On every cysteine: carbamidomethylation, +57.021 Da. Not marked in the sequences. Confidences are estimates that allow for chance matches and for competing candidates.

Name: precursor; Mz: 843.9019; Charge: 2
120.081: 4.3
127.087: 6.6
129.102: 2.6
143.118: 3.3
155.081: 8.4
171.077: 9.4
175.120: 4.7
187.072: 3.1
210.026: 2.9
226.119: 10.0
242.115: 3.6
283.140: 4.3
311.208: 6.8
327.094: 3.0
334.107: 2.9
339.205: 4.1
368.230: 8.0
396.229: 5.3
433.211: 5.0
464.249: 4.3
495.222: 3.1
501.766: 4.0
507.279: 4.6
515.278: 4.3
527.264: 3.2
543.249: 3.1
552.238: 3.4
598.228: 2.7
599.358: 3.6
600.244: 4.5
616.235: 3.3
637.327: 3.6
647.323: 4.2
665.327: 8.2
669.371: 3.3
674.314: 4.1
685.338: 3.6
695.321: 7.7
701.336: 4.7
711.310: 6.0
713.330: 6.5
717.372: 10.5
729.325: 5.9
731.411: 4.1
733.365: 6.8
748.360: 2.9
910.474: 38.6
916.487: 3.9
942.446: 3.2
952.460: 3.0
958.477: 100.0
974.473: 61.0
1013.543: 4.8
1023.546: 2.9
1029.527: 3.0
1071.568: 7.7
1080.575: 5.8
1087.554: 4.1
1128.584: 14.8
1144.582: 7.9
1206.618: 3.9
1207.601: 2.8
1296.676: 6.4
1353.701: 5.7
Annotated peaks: 175.120 = y1 +R, 733.365 = y7, 958.477 = y10 +PGA, 1071.568 = y11 +I, 1128.584 = y12 +G, 1296.676 = y14 +PA, 1353.701 = y15 +G, 187.072 = b2 +GE, 334.107 = b3 +M(ox), 616.235 = b7, 729.325 = b8 +I, 495.222 = b6-CH4SO, 598.228 = b7-H2O, 665.327 = b8-CH4SO, 711.310 = b8-H2O, 226.119 = internal GPA, 283.140 = internal GPAG, 339.205 = internal PAGI
Proposed sequence: GEM(ox)GPAGIPGAPGLM(diox)GAR, probability 40%

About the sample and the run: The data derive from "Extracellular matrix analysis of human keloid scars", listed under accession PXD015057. The sample comes from Homo sapiens. De-epithelialized dermis sequentially extracted with 0.5 M NaCl, 0.08% SDS (not analysed) and 4 M GuHCl; deglycosylation in O18-water, reduction, alkylation, acetone precipitation, trypsin digestion, C18 cleanup; nanoLC Q Exactive Plus DDA top-15, label-free. Recorded for this sample: material: dermis (de-epithelialized skin); extract: 4 M guanidine hydrochloride (integral ECM fraction). Digestion protease: trypsin.